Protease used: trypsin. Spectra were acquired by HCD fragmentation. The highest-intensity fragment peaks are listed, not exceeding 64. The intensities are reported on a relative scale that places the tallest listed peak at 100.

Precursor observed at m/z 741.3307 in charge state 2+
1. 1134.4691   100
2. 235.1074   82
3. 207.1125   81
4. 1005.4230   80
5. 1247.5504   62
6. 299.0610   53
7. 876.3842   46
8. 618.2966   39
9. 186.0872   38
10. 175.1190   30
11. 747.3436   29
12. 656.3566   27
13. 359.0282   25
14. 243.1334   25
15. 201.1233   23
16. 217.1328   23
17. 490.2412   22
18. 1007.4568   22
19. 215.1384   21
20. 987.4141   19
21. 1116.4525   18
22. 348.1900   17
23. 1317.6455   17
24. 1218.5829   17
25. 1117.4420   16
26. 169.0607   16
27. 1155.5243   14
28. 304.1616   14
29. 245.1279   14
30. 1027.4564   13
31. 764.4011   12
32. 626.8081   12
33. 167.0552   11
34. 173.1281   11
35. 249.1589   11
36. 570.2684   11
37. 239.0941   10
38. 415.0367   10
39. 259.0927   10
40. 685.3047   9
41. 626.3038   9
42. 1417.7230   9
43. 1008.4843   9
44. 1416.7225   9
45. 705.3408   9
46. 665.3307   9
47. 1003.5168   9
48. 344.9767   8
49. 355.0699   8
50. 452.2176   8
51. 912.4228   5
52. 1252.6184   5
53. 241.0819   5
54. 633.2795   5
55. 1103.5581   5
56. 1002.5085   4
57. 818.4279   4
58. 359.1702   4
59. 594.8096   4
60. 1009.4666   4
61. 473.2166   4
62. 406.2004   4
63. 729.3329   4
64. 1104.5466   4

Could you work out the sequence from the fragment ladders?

Taking the precursor at m/z 741.3307 with its charge of 2+, we get a neutral mass of 1480.647 Da.

Reading the y ions from the C-terminus, with water plus a proton (19.018) as the start:
y1 175.1190: +156.1012 = R
y2 304.1616: +129.0426 = E
y3 490.2412: +186.0796 = W
y4 618.2966: +128.0554 = Q
y5 747.3436: +129.0470 = E
y6 876.3842: +129.0406 = E
y7 1005.4230: +129.0388 = E
y8 1134.4691: +129.0461 = E
y9 1247.5504: +113.0813 = L/I
MH+ exceeds the last y ion by 234.10, corresponding to tentatively A + Y, or F + S, or H + P, order unknown

b ions: N-terminus first, starting mass one proton (1.007):
b2 235.1074: +234.1001 = tentatively A + Y, or F + S, or H + P, order unknown
b3 348.1900: +113.0826 = L/I

Reading, N- to C-terminus: [gap 234.1001]LEEEEQWER (unresolved stretches are given as masses). Leu and Ile weigh the same, so both are written L.

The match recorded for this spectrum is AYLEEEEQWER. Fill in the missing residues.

AY weighs 234.100, for the gap of 234.1001.
Its calculated mass is 1480.647 Da, and the precursor gives 1480.647.

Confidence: very high, 99%
Peak annotations: y8+ at 1134.4691 | b2+ at 235.1074 | a2+ at 207.1125 | y7+ at 1005.4230 | y9+ at 1247.5504 | y6+ at 876.3842 | y4+ at 618.2966 | y1+ at 175.1190 | y5+ at 747.3436 | int(LE) at 243.1334 | y3+ at 490.2412 | int(LE-CO) at 215.1384 | y7-H2O+ at 987.4141 | y8-H2O+ at 1116.4525 | b3+ at 348.1900 | y8-NH3+ at 1117.4420 | y2+ at 304.1616 | int(EE) at 259.0927 | int(EE-H2O) at 241.0819 | y3-NH3+ at 473.2166 | int(YLE) at 406.2004 | y5-H2O+ at 729.3329